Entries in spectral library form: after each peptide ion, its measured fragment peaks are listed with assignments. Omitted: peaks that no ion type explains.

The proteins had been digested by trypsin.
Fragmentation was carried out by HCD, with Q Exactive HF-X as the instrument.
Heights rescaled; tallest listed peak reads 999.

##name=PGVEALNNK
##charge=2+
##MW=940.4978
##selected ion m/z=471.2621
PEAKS
127.089 | 180 [a2]; 129.104 | 420 [y1-H2O]; 130.088 | 94 [y1-NH3]; 147.115 | 137 [y1]; 155.084 | 999 [b2]
157.099 | 59 [internal GV]; 201.089 | 28 [internal EA]; 201.126 | 43 [internal VE-CO]; 226.158 | 141 [a3]; 228.138 | 35 [internal LN]
229.096 | 32 [internal NN]; 229.122 | 54 [internal VE]; 244.133 | 99 [y2-NH3]; 254.153 | 333 [b3]; 261.159 | 201 [y2]
286.144 | 47 [internal GVE]; 300.159 | 42 [internal VEA]; 355.204 | 51 [a4]; 357.182 | 84 [internal GVEA]; 358.175 | 123 [y3-NH3]
365.187 | 53 [b4-H2O]; 375.204 | 267 [y3]; 383.198 | 206 [b4]; 426.243 | 41 [a5]; 436.225 | 59 [b5-H2O]
454.236 | 196 [b5]; 488.289 | 184 [y4]; 539.329 | 54 [a6]; 542.306 | 31 [y5-NH3]; 559.327 | 309 [y5]
567.320 | 75 [b6]; 664.334 | 38 [b7-NH3]; 670.362 | 77 [y6-H2O]; 671.352 | 49 [y6-NH3]; 681.364 | 40 [b7]
688.372 | 356 [y6]; 787.442 | 187 [y7]; 827.439 | 76 [y8-NH3]; 844.464 | 601 [y8]
//
Certainty: 0.99

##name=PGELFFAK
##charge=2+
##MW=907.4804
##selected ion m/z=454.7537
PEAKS
102.057 | 68 [imm(E)]; 120.083 | 999 [imm(F)]; 127.089 | 143 [a2]; 129.104 | 462 [y1-H2O]; 130.089 | 243 [y1-NH3]
147.115 | 361 [y1]; 155.084 | 296 [b2]; 200.142 | 174 [y2-H2O]; 201.126 | 57 [y2-NH3]; 218.153 | 300 [y2]
233.168 | 51 [internal LF-CO]; 256.133 | 57 [a3]; 261.163 | 54 [internal LF]; 284.128 | 342 [b3]; 300.160 | 102 [internal GEL]
365.223 | 246 [y3]; 369.219 | 56 [a4]; 397.214 | 170 [b4]; 447.232 | 73 [internal GELF]; 512.294 | 178 [y4]
516.289 | 72 [a5]; 544.284 | 159 [b5]; 625.379 | 162 [y5]; 691.356 | 43 [b6]; 754.426 | 166 [y6]
811.447 | 787 [y7]
//
Certainty: 0.99